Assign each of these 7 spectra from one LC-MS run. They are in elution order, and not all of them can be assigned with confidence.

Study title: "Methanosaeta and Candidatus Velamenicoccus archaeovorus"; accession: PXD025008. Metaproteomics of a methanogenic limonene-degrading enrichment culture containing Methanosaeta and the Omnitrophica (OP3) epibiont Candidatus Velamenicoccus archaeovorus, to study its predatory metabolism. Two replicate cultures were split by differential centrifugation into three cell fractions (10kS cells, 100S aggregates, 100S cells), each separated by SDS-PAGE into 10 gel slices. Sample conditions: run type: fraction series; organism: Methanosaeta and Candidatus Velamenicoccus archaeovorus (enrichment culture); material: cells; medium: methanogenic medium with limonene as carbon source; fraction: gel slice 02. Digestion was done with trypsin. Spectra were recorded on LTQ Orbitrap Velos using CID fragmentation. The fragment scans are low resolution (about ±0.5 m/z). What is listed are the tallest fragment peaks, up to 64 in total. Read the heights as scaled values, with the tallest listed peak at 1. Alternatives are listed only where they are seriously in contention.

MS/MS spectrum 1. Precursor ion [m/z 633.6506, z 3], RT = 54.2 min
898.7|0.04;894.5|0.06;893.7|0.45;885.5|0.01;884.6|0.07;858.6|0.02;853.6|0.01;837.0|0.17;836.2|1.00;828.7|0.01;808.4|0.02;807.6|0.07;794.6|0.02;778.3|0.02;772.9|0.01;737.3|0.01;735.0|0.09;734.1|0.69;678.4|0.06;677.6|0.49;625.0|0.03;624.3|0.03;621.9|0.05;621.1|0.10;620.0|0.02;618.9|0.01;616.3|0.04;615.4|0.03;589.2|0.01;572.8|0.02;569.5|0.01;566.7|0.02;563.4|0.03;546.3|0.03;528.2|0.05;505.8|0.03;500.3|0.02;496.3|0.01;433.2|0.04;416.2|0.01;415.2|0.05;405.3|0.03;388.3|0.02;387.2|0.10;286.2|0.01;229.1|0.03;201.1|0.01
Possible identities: {"IDGFILDDSGKEIGYEK": "99%"}
Chemical formula: C85H131N19O30
Precursor mass error: -0.5 ppm
Measured neutral mass: 1897.930 Da
Peaks accounted for:
898.7|0.04 ?;894.5|0.06 ?;893.7|0.45 y16^2;885.5|0.01 ?;884.6|0.07 ?;858.6|0.02 ?;853.6|0.01 ?;837.0|0.17 ?;836.2|1.00 y15^2;828.7|0.01 ?;808.4|0.02 ?;807.6|0.07 y14^2;794.6|0.02 ?;778.3|0.02 ?;772.9|0.01 ?;737.3|0.01 ?;735.0|0.09 ?;734.1|0.69 y13^2;678.4|0.06 ?;677.6|0.49 y12^2;625.0|0.03 ?;624.3|0.03 ?;621.9|0.05 ?;621.1|0.10 y11^2;620.0|0.02 ?;618.9|0.01 ?;616.3|0.04 ?;615.4|0.03 ?;589.2|0.01 ?;572.8|0.02 ?;569.5|0.01 ?;566.7|0.02 ?;563.4|0.03 y10^2;546.3|0.03 b5;528.2|0.05 b5-H2O;505.8|0.03 y9^2;500.3|0.02 ?;496.3|0.01 ?;433.2|0.04 b4;416.2|0.01 b4-H2O M+1;415.2|0.05 b4-H2O;405.3|0.03 ?;388.3|0.02 ?;387.2|0.10 ?;286.2|0.01 ?;229.1|0.03 b2;201.1|0.01 ?

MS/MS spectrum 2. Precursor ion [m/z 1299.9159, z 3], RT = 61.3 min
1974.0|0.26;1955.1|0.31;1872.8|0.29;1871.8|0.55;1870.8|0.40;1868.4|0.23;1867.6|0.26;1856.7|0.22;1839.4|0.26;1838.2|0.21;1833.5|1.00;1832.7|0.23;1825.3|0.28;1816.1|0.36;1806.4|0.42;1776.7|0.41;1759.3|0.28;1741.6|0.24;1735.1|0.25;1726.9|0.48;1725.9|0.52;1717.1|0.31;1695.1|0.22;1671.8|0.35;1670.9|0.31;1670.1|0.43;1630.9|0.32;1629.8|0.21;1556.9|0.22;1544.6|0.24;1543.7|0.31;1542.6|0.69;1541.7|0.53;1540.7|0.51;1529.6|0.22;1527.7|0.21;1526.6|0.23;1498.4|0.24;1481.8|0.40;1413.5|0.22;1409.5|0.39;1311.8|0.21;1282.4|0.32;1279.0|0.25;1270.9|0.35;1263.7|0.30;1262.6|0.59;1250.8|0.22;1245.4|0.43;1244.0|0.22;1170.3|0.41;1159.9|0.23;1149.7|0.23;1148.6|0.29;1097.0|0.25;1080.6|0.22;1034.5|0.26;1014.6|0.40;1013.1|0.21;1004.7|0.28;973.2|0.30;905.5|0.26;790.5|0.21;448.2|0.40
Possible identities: {"DVSENTEYDKM[+15.9949]TIQTVTADSIMM[+15.9949]NNEDNDITLSK": "70%", "DVSENTEYDKMTIQTVTADSIM[+15.9949]M[+15.9949]NNEDNDITLSK": "10%", "DVSENTEYDKM[+15.9949]TIQTVTADSIM[+15.9949]MNNEDNDITLSK": "5%"}
The doubt is over which residue is modified.
Measured neutral mass: 3896.726 Da
Peaks accounted for (best match):
1974.0|0.26 ?;1955.1|0.31 ?;1872.8|0.29 ?;1871.8|0.55 b16 M+1;1870.8|0.40 b16;1868.4|0.23 ?;1867.6|0.26 ?;1856.7|0.22 ?;1839.4|0.26 ?;1838.2|0.21 ?;1833.5|1.00 ?;1832.7|0.23 b32^2;1825.3|0.28 ?;1816.1|0.36 ?;1806.4|0.42 ?;1776.7|0.41 b31^2;1759.3|0.28 ?;1741.6|0.24 ?;1735.1|0.25 ?;1726.9|0.48 ?;1725.9|0.52 b30^2;1717.1|0.31 ?;1695.1|0.22 ?;1671.8|0.35 ?;1670.9|0.31 ?;1670.1|0.43 ?;1630.9|0.32 ?;1629.8|0.21 ?;1556.9|0.22 ?;1544.6|0.24 ?;1543.7|0.31 b13 M+1;1542.6|0.69 b13;1541.7|0.53 y13 M+1;1540.7|0.51 y13;1529.6|0.22 ?;1527.7|0.21 ?;1526.6|0.23 ?;1498.4|0.24 ?;1481.8|0.40 ?;1413.5|0.22 ?;1409.5|0.39 y12;1311.8|0.21 ?;1282.4|0.32 ?;1279.0|0.25 ?;1270.9|0.35 ?;1263.7|0.30 y11 M+1;1262.6|0.59 y11;1250.8|0.22 ?;1245.4|0.43 b22^2;1244.0|0.22 ?;1170.3|0.41 ?;1159.9|0.23 ?;1149.7|0.23 y10 M+1;1148.6|0.29 y10;1097.0|0.25 ?;1080.6|0.22 ?;1034.5|0.26 y9;1014.6|0.40 y18^2;1013.1|0.21 b18-H2O^2;1004.7|0.28 ?;973.2|0.30 ?;905.5|0.26 y8;790.5|0.21 y7;448.2|0.40 y4

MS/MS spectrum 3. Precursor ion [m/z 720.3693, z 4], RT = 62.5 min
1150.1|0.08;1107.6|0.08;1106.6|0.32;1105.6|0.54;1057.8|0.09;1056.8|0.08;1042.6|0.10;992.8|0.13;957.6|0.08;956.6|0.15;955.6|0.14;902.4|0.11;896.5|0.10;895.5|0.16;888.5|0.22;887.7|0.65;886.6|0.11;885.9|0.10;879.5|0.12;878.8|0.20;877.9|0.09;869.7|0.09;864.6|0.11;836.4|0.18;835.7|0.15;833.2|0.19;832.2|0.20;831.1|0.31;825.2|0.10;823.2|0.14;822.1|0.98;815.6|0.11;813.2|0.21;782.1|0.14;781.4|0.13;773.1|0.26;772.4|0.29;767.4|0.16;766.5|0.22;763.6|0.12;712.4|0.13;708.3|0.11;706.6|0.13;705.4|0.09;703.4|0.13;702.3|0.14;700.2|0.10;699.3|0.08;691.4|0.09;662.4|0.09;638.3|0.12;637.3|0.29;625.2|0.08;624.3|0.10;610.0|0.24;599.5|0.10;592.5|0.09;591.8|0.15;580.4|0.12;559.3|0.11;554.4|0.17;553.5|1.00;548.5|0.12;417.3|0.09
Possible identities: {"VLVDSDEEKTVTTGSVLPLEEGYELR": "80%", "VLIDSDDEKTITSGSVLPLEEGYELR": "10%"}
Different peptides fit this precursor.
Measured neutral mass: 2877.448 Da
Peaks accounted for (best match):
1150.1|0.08 b22^2;1107.6|0.08 ?;1106.6|0.32 y9 M+1;1105.6|0.54 y9;1057.8|0.09 ?;1056.8|0.08 ?;1042.6|0.10 ?;992.8|0.13 b19^2;957.6|0.08 ?;956.6|0.15 ?;955.6|0.14 ?;902.4|0.11 ?;896.5|0.10 y7 M+1;895.5|0.16 y7;888.5|0.22 ?;887.7|0.65 b17^2;886.6|0.11 ?;885.9|0.10 ?;879.5|0.12 ?;878.8|0.20 ?;877.9|0.09 ?;869.7|0.09 ?;864.6|0.11 ?;836.4|0.18 ?;835.7|0.15 ?;833.2|0.19 ?;832.2|0.20 ?;831.1|0.31 b16^2;825.2|0.10 ?;823.2|0.14 ?;822.1|0.98 b16-H2O^2;815.6|0.11 ?;813.2|0.21 ?;782.1|0.14 y14^2;781.4|0.13 ?;773.1|0.26 ?;772.4|0.29 ?;767.4|0.16 ?;766.5|0.22 y6;763.6|0.12 ?;712.4|0.13 ?;708.3|0.11 ?;706.6|0.13 ?;705.4|0.09 ?;703.4|0.13 ?;702.3|0.14 ?;700.2|0.10 ?;699.3|0.08 ?;691.4|0.09 ?;662.4|0.09 ?;638.3|0.12 y5 M+1;637.3|0.29 y5;625.2|0.08 ?;624.3|0.10 ?;610.0|0.24 y10^2;599.5|0.10 ?;592.5|0.09 ?;591.8|0.15 ?;580.4|0.12 y4;559.3|0.11 ?;554.4|0.17 ?;553.5|1.00 y9^2;548.5|0.12 ?;417.3|0.09 y3

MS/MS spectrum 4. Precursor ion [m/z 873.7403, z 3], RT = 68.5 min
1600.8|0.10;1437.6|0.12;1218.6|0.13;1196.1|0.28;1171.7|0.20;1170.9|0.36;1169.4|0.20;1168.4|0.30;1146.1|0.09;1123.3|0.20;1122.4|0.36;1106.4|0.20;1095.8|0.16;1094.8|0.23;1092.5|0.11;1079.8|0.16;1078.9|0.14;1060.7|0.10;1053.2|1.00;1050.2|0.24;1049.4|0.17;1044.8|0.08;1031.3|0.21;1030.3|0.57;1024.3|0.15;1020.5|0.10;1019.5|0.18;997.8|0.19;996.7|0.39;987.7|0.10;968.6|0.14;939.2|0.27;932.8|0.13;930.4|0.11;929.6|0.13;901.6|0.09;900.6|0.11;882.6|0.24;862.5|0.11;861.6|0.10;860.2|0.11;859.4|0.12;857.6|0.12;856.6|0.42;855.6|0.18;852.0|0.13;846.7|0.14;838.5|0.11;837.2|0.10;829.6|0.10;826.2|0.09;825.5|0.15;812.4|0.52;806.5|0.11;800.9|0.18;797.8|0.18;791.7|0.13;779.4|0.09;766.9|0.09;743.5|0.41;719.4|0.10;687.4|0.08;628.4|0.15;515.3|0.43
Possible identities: {"GGNSGSLTGNQWDYYYLDLPVGSR": "90%"}
Chemical formula: C116H167N31O39
Precursor mass error: -1.8 ppm
Measured neutral mass: 2618.199 Da
Peaks accounted for:
1600.8|0.10 b15;1437.6|0.12 b14;1218.6|0.13 ?;1196.1|0.28 y21^2;1171.7|0.20 ?;1170.9|0.36 b22-H2O^2;1169.4|0.20 ?;1168.4|0.30 ?;1146.1|0.09 ?;1123.3|0.20 ?;1122.4|0.36 ?;1106.4|0.20 ?;1095.8|0.16 ?;1094.8|0.23 ?;1092.5|0.11 ?;1079.8|0.16 ?;1078.9|0.14 ?;1060.7|0.10 ?;1053.2|1.00 b19^2;1050.2|0.24 ?;1049.4|0.17 ?;1044.8|0.08 ?;1031.3|0.21 ?;1030.3|0.57 ?;1024.3|0.15 y17^2;1020.5|0.10 y9 M+1;1019.5|0.18 y9;997.8|0.19 ?;996.7|0.39 b18^2;987.7|0.10 ?;968.6|0.14 ?;939.2|0.27 b17^2;932.8|0.13 ?;930.4|0.11 ?;929.6|0.13 ?;901.6|0.09 ?;900.6|0.11 ?;882.6|0.24 b16^2;862.5|0.11 ?;861.6|0.10 ?;860.2|0.11 ?;859.4|0.12 ?;857.6|0.12 y8 M+1;856.6|0.42 y8;855.6|0.18 ?;852.0|0.13 ?;846.7|0.14 ?;838.5|0.11 y8-H2O;837.2|0.10 ?;829.6|0.10 ?;826.2|0.09 ?;825.5|0.15 ?;812.4|0.52 ?;806.5|0.11 ?;800.9|0.18 b15^2;797.8|0.18 ?;791.7|0.13 ?;779.4|0.09 ?;766.9|0.09 ?;743.5|0.41 y7;719.4|0.10 b14^2;687.4|0.08 ?;628.4|0.15 y6;515.3|0.43 y5

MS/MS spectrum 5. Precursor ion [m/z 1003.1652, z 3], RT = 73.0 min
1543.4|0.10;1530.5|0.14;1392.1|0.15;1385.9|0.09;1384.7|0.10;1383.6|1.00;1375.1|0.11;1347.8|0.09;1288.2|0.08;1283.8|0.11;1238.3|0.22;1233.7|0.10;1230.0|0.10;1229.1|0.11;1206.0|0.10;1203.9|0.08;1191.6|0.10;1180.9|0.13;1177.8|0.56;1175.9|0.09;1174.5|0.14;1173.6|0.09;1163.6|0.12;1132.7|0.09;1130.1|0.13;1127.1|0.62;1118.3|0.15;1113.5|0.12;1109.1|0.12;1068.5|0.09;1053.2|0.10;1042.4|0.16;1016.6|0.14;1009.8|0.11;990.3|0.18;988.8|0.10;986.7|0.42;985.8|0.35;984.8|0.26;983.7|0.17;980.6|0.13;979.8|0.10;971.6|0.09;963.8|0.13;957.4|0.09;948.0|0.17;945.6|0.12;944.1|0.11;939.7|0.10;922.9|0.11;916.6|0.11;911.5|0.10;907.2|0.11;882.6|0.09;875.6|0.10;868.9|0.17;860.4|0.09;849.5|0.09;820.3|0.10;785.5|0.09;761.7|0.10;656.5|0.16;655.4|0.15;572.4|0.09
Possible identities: no confident match
Measured neutral mass: 3006.474 Da

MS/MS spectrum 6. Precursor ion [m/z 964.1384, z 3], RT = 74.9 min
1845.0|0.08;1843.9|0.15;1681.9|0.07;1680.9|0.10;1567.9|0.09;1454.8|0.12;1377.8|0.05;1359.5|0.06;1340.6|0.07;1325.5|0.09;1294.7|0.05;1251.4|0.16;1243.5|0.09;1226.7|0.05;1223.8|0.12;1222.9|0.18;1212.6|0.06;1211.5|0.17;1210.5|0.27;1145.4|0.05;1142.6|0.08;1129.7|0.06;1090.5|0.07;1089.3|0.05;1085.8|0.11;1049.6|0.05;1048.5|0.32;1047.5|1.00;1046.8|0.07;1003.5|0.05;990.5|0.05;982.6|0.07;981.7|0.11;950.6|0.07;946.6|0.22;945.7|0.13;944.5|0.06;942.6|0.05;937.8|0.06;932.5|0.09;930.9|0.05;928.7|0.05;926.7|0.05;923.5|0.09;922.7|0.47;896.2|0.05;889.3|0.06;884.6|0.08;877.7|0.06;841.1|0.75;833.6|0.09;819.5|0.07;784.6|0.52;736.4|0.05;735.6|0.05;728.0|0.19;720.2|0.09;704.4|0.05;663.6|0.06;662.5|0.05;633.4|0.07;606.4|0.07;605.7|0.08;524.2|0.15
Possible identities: {"LEPGESASLNVEVELLYPMDAGWSQR": "90%"}
Chemical formula: C127H196N32O43S
Precursor mass error: +2.7 ppm
Measured neutral mass: 2889.393 Da
Peaks accounted for:
1845.0|0.08 b17 M+1;1843.9|0.15 b17;1681.9|0.07 b16 M+1;1680.9|0.10 b16;1567.9|0.09 b15;1454.8|0.12 b14;1377.8|0.05 ?;1359.5|0.06 ?;1340.6|0.07 ?;1325.5|0.09 ?;1294.7|0.05 b24^2;1251.4|0.16 b23^2;1243.5|0.09 ?;1226.7|0.05 b12;1223.8|0.12 ?;1222.9|0.18 ?;1212.6|0.06 ?;1211.5|0.17 y10 M+1;1210.5|0.27 y10;1145.4|0.05 ?;1142.6|0.08 ?;1129.7|0.06 b21^2;1090.5|0.07 ?;1089.3|0.05 ?;1085.8|0.11 ?;1049.6|0.05 ?;1048.5|0.32 y9 M+1;1047.5|1.00 y9;1046.8|0.07 ?;1003.5|0.05 ?;990.5|0.05 ?;982.6|0.07 ?;981.7|0.11 ?;950.6|0.07 ?;946.6|0.22 ?;945.7|0.13 ?;944.5|0.06 ?;942.6|0.05 ?;937.8|0.06 ?;932.5|0.09 y8-H2O;930.9|0.05 ?;928.7|0.05 ?;926.7|0.05 ?;923.5|0.09 ?;922.7|0.47 b17^2;896.2|0.05 ?;889.3|0.06 ?;884.6|0.08 b9;877.7|0.06 ?;841.1|0.75 b16^2;833.6|0.09 ?;819.5|0.07 y7;784.6|0.52 b15^2;736.4|0.05 ?;735.6|0.05 ?;728.0|0.19 b14^2;720.2|0.09 ?;704.4|0.05 y6;663.6|0.06 ?;662.5|0.05 y11^2;633.4|0.07 y5;606.4|0.07 ?;605.7|0.08 y10^2;524.2|0.15 y9^2

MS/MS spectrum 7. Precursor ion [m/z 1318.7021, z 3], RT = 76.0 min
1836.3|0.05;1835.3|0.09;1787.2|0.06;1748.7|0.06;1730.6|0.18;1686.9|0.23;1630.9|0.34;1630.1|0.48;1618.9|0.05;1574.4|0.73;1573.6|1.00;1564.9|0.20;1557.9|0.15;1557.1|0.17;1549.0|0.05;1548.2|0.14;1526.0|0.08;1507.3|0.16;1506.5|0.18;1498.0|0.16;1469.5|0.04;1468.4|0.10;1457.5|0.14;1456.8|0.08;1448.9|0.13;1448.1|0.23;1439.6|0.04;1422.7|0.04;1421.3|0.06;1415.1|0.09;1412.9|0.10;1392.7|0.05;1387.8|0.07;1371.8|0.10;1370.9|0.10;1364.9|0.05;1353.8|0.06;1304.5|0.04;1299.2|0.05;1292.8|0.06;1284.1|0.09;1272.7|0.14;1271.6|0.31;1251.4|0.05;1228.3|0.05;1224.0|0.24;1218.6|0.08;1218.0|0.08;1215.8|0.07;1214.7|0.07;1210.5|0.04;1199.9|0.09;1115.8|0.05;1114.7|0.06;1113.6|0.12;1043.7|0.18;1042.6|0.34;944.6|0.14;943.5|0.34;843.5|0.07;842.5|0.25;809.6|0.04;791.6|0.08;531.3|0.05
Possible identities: {"ALTPLSILPLPLEAYHGYDSLATFVGTAVTPVDADVAR": "90%"}
Chemical formula: C182H285N43O55
Precursor mass error: +0.5 ppm
Measured neutral mass: 3953.084 Da
Peaks accounted for:
1836.3|0.05 ?;1835.3|0.09 y35^2;1787.2|0.06 ?;1748.7|0.06 ?;1730.6|0.18 ?;1686.9|0.23 ?;1630.9|0.34 ?;1630.1|0.48 y31^2;1618.9|0.05 y16;1574.4|0.73 ?;1573.6|1.00 y30^2;1564.9|0.20 ?;1557.9|0.15 ?;1557.1|0.17 b30^2;1549.0|0.05 ?;1548.2|0.14 ?;1526.0|0.08 ?;1507.3|0.16 ?;1506.5|0.18 b29^2;1498.0|0.16 ?;1469.5|0.04 ?;1468.4|0.10 y28^2;1457.5|0.14 ?;1456.8|0.08 b28^2;1448.9|0.13 ?;1448.1|0.23 ?;1439.6|0.04 ?;1422.7|0.04 ?;1421.3|0.06 b27^2;1415.1|0.09 ?;1412.9|0.10 ?;1392.7|0.05 ?;1387.8|0.07 ?;1371.8|0.10 ?;1370.9|0.10 b26^2 or y14;1364.9|0.05 ?;1353.8|0.06 ?;1304.5|0.04 ?;1299.2|0.05 ?;1292.8|0.06 b24^2;1284.1|0.09 ?;1272.7|0.14 y13 M+1;1271.6|0.31 y13;1251.4|0.05 ?;1228.3|0.05 ?;1224.0|0.24 y35^3;1218.6|0.08 ?;1218.0|0.08 ?;1215.8|0.07 ?;1214.7|0.07 y12;1210.5|0.04 ?;1199.9|0.09 ?;1115.8|0.05 ?;1114.7|0.06 y11 M+1;1113.6|0.12 y11;1043.7|0.18 y10 M+1;1042.6|0.34 y10;944.6|0.14 y9 M+1;943.5|0.34 y9;843.5|0.07 y8 M+1;842.5|0.25 y8;809.6|0.04 b8;791.6|0.08 b8-H2O;531.3|0.05 y5